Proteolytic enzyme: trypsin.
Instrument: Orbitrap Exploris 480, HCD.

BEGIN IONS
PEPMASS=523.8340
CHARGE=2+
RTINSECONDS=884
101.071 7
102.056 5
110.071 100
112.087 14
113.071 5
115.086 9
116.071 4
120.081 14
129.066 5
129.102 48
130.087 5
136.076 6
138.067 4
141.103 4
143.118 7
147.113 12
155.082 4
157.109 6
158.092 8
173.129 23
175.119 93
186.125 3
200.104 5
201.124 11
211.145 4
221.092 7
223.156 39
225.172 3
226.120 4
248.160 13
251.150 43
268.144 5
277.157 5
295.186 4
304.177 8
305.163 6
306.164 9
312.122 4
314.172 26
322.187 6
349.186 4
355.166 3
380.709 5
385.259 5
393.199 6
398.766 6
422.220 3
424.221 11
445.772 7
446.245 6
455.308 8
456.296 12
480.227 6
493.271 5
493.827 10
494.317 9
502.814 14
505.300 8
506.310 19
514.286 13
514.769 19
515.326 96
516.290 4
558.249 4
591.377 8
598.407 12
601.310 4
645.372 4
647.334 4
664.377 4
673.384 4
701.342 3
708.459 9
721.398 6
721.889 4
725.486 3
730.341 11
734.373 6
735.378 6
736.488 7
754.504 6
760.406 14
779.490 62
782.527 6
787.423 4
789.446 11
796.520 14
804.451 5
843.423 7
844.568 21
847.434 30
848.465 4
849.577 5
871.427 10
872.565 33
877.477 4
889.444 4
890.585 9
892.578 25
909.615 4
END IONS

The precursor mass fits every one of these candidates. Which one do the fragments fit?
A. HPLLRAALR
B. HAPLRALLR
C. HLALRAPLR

Answer: C
In terms of matched b and y ions, the counts are 3 for A, 3 for B and 11 for C.

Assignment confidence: 99%
Identified fragments:
175.119 y1
385.259 y3
456.296 y4
725.486 y6
796.520 y7
398.766 y7^2
909.615 y8
455.308 y8^2
251.150 b2
322.187 b3
591.377 b5
872.565 b8
157.109 y1-H2O
158.092 y1-NH3
708.459 y6-NH3
779.490 y7-NH3
892.578 y8-NH3
304.177 b3-H2O
223.156 a2
515.326 parent-NH3^2
211.145 internal PL
110.071 immonium H
112.087 immonium R-NH3